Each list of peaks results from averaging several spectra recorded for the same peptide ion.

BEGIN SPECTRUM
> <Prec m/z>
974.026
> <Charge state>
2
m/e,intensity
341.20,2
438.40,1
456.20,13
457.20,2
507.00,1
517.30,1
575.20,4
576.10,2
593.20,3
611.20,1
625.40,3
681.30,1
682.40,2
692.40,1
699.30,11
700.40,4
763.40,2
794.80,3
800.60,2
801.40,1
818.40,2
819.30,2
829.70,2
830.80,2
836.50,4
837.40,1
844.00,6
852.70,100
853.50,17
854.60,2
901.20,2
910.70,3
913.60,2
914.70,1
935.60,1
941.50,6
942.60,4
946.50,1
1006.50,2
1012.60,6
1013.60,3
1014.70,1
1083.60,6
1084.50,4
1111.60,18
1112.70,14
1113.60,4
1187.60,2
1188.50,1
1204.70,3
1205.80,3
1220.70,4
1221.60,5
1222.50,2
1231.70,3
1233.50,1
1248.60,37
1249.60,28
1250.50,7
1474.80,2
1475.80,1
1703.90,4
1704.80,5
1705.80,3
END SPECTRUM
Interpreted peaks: {"699.30": "y6", "836.50": "y7", "1006.50": "y9", "517.30": "b5", "941.50": "b9", "1012.60": "b10", "1111.60": "b11", "1248.60": "b12", "1474.80": "b14", "1703.90": "b16", "852.70": "b16++", "456.20": "y4-NH3", "1231.70": "b12-NH3", "1083.60": "a11", "1220.70": "a12", "457.20": "y4-NH3 isotope", "700.40": "y6 isotope", "837.40": "y7 isotope", "942.60": "b9 isotope", "1013.60": "b10 isotope", "1112.70": "b11 isotope", "1249.60": "b12 isotope", "1475.80": "b14 isotope", "1704.80": "b16 isotope"}
Putative IDs:
1. RGFGVPTLIAVHPENDPK - 98%
Mods: none | Backbone bonds with an ion: 7 of 17 | Species: Escherichia coli | Order not fixed by the main ion series: R1-V5, P6-I9, P13-E14, N15-D16, P17-K18

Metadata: The sample originates from Escherichia coli. Fragmented by CID. Expect fragment mass errors of up to 0.5 m/z.